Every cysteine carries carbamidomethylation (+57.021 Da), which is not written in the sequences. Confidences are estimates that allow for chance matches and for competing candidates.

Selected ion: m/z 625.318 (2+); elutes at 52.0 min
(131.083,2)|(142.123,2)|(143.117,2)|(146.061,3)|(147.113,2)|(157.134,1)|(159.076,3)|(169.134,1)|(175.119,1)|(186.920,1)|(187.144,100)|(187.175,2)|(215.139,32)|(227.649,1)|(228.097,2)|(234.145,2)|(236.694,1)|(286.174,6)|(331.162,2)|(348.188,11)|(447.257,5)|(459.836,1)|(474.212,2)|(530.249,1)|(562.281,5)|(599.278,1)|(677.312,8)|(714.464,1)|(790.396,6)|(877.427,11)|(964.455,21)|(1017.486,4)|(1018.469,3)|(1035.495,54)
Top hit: TIASSLDDVNSK (secure)
PTMs: none; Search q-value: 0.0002; Protein: Glycosyltransferase N-terminal domain-containing protein (RvY_10490-1, A0A1D1VCX8); Residues: 320-331; Protein's organism: Ramazzottius varieornatus; Measured neutral mass: 1248.621 Da; Order taken from the database: T1-I2
Explained peaks:
131.083 internal-AS-CO
147.113 y1
159.076 internal-AS
187.144 a2
215.139 b2
234.145 y2
286.174 b3
331.162 y3-NH3
348.188 y3
447.257 y4
562.281 y5
677.312 y6
790.396 y7
877.427 y8
964.455 y9
1017.486 y10-H2O
1018.469 y10-NH3
1035.495 y10

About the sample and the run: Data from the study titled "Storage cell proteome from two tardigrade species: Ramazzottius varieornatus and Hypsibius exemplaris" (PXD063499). The study's record names Ramazzottius varieornatus and Hypsibius exemplaris. Conditions of this sample: material: storage cells; treatment: starved 48 h. The peptides result from digestion with trypsin. Tandem mass spectra were obtained on Orbitrap Exploris 480 by means of HCD fragmentation.